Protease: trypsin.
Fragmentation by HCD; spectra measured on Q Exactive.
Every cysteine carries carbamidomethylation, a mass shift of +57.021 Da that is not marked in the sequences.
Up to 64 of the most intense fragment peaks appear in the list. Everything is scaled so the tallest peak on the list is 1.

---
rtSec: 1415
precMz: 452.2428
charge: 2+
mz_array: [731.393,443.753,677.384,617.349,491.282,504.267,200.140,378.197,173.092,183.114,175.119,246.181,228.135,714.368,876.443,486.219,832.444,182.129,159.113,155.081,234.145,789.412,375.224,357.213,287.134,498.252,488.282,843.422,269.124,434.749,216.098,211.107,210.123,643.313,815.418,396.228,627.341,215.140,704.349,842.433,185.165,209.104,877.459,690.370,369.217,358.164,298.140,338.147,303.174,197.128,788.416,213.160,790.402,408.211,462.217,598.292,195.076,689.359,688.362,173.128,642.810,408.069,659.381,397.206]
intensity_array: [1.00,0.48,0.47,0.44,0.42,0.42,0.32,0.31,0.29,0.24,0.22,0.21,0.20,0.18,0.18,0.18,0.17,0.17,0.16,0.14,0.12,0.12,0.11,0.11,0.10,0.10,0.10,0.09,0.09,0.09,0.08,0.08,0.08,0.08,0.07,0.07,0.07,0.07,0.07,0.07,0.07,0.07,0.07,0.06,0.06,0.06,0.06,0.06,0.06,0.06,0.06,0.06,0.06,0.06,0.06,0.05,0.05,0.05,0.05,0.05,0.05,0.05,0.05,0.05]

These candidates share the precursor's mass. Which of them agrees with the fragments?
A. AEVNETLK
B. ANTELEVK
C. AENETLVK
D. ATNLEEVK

D, i.e. ATNLEEVK.

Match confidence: confident
Explained peaks: [(731.393, "y6"), (617.349, "y5"), (504.267, "y4"), (173.092, "b2"), (246.181, "y2"), (714.368, "y6-NH3"), (486.219, "int. NLEE"), (832.444, "y7"), (155.081, "b2-H2O"), (375.224, "y3"), (357.213, "y3-H2O"), (287.134, "b3"), (269.124, "b3-H2O"), (815.418, "y7-NH3"), (358.164, "int. EEV"), (408.211, "y7-NH3^2")]